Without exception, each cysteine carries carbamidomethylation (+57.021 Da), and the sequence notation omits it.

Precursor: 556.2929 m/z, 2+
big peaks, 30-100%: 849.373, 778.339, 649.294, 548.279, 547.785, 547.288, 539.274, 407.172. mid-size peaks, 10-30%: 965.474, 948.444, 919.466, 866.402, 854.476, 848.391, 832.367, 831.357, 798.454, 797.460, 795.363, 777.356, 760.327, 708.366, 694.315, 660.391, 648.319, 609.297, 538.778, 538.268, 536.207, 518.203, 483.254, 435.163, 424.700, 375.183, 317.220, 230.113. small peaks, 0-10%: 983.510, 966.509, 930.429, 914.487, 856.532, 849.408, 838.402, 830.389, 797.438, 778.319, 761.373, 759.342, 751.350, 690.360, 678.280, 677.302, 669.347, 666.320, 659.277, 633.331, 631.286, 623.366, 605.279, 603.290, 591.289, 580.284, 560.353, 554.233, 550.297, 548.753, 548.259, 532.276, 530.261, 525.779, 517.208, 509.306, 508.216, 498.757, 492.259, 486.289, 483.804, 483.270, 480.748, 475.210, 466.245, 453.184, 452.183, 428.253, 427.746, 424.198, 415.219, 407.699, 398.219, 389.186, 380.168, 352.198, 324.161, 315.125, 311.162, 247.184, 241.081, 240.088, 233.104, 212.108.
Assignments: 317.220 (y3) | 660.391 (y6) | 797.460 (y7) | 854.476 (y8) | 427.746 (y8^2) | 983.510 (y9) | 492.259 (y9^2) | 315.125 (b3) | 452.183 (b4) | 666.320 (b6) | 795.363 (b7) | 866.402 (b8) | 965.474 (b9) | 428.253 (y4-H2O) | 483.254 (y9-H2O^2) | 241.081 (b2-NH3) | 435.163 (b4-NH3) | 536.207 (b5-NH3) | 648.319 (b6-H2O) | 649.294 (b6-NH3) | 777.356 (b7-H2O) | 778.339 (b7-NH3) | 389.186 (b7-H2O^2) | 848.391 (b8-H2O) | 849.373 (b8-NH3) | 424.700 (b8-H2O^2) | 948.444 (b9-NH3) | 230.113 (a2) | 838.402 (a8) | 547.288 (prec-H2O^2) | 547.785 (prec-NH3^2) | 352.198 (int(HTL)) | 415.219 (int(TLEA))
Ranking: {"QEGHTLEAVK": 0.99}
Calculated mass: 1110.5669 Da | Error: +3.9 ppm | Cleavages seen: 8 of 9 | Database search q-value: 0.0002 | Observed mass: 1110.571 Da | Order not shown by the fragments: T5-L6

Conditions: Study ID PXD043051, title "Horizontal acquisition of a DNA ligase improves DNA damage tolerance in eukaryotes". The biological source of the sample is Adineta vaga. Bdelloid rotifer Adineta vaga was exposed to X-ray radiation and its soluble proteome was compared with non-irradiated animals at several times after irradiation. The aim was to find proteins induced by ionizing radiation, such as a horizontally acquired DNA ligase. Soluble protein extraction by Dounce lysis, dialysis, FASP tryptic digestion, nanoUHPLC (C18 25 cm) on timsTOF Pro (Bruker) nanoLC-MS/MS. Experimental condition: material: whole animal soluble protein extract. Enzymatic digestion was performed using trypsin. Spectra from timsTOF Pro.